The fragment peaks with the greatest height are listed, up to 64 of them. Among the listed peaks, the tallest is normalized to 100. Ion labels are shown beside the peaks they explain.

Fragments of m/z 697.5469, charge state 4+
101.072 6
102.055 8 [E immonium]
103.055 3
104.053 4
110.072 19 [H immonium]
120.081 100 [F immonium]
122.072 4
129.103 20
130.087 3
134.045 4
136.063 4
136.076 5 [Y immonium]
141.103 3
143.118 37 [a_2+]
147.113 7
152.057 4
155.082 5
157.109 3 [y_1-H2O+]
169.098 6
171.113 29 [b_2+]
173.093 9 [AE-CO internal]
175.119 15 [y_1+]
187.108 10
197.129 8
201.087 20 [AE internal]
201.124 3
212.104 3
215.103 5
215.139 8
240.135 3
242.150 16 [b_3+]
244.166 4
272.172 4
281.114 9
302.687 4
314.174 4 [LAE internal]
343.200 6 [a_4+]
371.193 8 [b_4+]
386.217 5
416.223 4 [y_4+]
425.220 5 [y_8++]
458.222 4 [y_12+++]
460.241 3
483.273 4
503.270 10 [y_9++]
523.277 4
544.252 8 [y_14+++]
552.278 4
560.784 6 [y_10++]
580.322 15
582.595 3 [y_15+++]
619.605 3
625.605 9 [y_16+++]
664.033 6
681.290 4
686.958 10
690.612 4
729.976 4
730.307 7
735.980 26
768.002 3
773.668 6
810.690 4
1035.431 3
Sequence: GLAEIFS(+79.97)DEDEEHDDRGYGRPSGR
P(correct): 99%
Error: +0.6 ppm
Share of listed intensity explained: 57%
Bonds covered: 12 of 23
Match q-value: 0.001
Source protein: Transcription elongation factor spt-6 (spt-6, Q8NIV6)
Location: 134-157

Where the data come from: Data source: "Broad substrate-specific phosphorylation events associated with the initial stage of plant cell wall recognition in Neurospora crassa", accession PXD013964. Sample source (organism): Neurospora crassa. Digestion: trypsin. These spectra were measured on Q Exactive.